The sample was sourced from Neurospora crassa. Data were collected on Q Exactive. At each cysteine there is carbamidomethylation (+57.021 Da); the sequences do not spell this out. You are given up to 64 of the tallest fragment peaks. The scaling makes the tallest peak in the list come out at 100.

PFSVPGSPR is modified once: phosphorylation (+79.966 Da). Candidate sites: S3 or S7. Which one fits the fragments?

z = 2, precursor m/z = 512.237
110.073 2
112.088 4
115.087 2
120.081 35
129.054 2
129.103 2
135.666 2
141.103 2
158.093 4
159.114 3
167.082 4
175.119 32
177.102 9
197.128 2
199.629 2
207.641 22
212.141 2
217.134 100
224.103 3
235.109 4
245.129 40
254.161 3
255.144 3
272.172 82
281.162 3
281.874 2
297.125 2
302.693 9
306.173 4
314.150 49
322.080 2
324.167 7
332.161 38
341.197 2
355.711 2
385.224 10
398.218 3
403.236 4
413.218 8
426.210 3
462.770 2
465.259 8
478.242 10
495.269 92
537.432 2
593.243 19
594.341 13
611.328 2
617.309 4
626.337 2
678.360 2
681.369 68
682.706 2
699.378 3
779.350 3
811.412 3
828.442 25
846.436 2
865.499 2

There is a fit between y_5++ at 297.125, b_3 at 332.161 and y_5 at 593.243 and S7, and none between y_5++ at 297.125, b_3 at 332.161 and y_5 at 593.243 and S3. The modification lies on S7, hence PFSVPGS(ph)PR.

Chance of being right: 99%
Annotation: 112.088 imm. R-NH3, 120.081 imm. F, 158.093 y_1-NH3, 175.119 y_1, 197.128 internal VP, 217.134 a_2, 235.109 internal FS, 245.129 b_2, 254.161 y_2-H2O, 255.144 y_2-NH3, 272.172 y_2, 297.125 y_5++, 314.150 b_3-H2O, 322.080 internal PGS(ph), 332.161 b_3, 341.197 y_3-H3PO4, 398.218 y_4-H3PO4, 413.218 b_4-H2O, 495.269 y_5-H3PO4, 593.243 y_5, 594.341 y_6-H3PO4, 681.369 y_7-H3PO4, 779.350 y_7, 828.442 y_8-H3PO4